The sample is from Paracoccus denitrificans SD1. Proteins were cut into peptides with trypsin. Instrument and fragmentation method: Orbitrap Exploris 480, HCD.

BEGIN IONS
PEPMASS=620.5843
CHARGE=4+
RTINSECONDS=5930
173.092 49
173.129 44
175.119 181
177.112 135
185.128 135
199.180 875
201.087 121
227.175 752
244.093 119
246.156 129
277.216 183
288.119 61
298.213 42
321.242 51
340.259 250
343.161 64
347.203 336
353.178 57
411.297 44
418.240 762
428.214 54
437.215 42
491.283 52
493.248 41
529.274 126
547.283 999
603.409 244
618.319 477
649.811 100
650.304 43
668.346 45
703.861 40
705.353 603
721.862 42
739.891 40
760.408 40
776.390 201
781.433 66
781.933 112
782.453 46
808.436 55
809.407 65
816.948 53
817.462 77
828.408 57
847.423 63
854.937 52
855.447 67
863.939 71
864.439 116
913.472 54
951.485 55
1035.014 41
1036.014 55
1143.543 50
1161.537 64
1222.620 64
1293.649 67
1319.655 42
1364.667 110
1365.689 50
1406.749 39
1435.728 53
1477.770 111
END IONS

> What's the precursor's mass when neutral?
Neutral mass: 2478.308 Da; formula: (m/z − 1.00728) × 4.

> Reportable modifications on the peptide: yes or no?
No modification to report.

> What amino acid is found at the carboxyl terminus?
R, that is, arginine.

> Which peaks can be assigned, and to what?
y1 +R	175.119
y2 +A	246.156
y3 +T	347.203
y4 +A	418.240
y5 +E	547.283
y6 +A	618.319
y7 +S	705.353
y7 2+	353.178
y8 +A	776.390
y9 +A	847.423
y13	1161.537
y14 2+ +H	649.811
y18 2+	863.939
y19 2+ +V	913.472
y21 2+ +NE	1035.014
b2 +II	227.175
b3 +L	340.259
b4 +A	411.297
b15 2+	781.433
b16 2+ +A	816.948
y5-H2O	529.274
y13-H2O	1143.543
y18-H2O 2+	854.937
b16-NH3 2+	808.436
a2	199.180
int. AT	173.092
int. LA	185.128
int. AE	201.087
int. NE	244.093
int. SAE	288.119
int. ILA	298.213
int. NEV	343.161
int. LANE	428.214
b15 2+ 13C	781.933
y18 2+ 13C	864.439

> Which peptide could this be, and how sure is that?
1. IILANEVTTLLHGADAAASAEATAR (prob. 0.99)

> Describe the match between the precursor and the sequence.
+0.1 ppm, based on a calculated m/z of 620.5842.

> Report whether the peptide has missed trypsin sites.
None were missed.

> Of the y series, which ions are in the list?
y1, y2, y3, y4, y5, y6, y7, y8, y9, y13, y14, y18, y19 and y21.

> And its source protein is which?
Tyrosine--tRNA ligase (tyrS, A1B3B3), residues 299 to 323.